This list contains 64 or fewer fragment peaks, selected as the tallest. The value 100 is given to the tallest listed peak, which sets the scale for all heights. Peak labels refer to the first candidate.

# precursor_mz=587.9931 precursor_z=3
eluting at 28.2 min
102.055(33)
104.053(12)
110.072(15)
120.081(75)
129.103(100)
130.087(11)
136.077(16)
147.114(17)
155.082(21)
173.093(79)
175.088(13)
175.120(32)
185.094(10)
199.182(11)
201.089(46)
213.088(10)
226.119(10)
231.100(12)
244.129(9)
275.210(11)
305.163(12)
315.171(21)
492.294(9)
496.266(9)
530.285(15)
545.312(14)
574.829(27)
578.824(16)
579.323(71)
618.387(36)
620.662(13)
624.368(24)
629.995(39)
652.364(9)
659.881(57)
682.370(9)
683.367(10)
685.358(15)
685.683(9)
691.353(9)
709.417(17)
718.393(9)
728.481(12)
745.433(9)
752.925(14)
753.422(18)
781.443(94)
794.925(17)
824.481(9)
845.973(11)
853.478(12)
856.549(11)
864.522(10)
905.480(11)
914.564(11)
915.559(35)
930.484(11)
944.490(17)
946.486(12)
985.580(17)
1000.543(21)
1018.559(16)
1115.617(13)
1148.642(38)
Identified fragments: 147.114 y_1+; 728.481 y_6+; 856.549 y_7+; 985.580 y_8+; 1148.642 y_9+; 574.829 y_9++; 624.368 y_10++; 659.881 y_11++; 709.417 y_12++; 752.925 y_13++; 781.443 y_14++; 845.973 y_15++; 201.089 b_2+; 129.103 y_1-H2O+; 130.087 y_1-NH3+; 173.093 a_2+; 226.119 internal GSV-H2O; 244.129 internal GSV; 315.171 internal GSVA; 102.055 E immonium; 136.077 Y immonium; 753.422 y_13++ isotope
ID: AEGSVAVYEQALRQIK, probability 0.99
Formula: C77H128N22O25
Calculated monoisotopic mass: 1760.9421 Da
Cleavages seen: 11 of 15
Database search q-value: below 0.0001
Species: Acididesulfobacillus acetoxydans
Measured neutral mass: 1760.957 Da

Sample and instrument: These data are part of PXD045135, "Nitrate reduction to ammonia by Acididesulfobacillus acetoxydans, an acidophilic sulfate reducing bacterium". The sample was taken from Acididesulfobacillus acetoxydans. The proteins had been digested by trypsin. Peptides were fragmented with HCD and the spectra were recorded on Orbitrap Exploris 480.